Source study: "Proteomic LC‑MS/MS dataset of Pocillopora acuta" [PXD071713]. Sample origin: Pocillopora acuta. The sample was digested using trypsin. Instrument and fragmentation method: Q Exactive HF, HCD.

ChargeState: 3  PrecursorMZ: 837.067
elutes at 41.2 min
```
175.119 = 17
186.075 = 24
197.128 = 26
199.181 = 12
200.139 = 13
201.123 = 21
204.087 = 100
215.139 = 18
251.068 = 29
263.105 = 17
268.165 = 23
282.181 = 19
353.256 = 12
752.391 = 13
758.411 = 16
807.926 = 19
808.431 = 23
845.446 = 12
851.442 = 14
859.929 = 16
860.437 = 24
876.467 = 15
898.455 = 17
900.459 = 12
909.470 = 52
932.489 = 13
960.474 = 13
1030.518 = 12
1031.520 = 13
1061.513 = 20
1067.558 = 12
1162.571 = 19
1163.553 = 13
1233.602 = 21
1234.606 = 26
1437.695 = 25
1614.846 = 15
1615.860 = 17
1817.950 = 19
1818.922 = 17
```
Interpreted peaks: ox HexNAc at 204.09, Y1++ at 909.47, b2 at 197.13, y11 at 1234.61, ox HexNAc-H2O at 186.08, Y0++ isotope at 808.43, b3 at 268.17, PAL internal at 282.18, Y0++ at 807.93, Y1 at 1817.95, Y0 isotope at 1615.86, Y0 at 1614.85, y9 isotope at 1031.52, y9 at 1030.52, b10 at 1067.56
Candidate: VPALGFATYFVNSTK carrying about 892 Da of N-glycan of unsettled composition, taking the precursor as the M+2 isotope peak
Assignment confidence: good, 90%
Observed mass: 2508.179 Da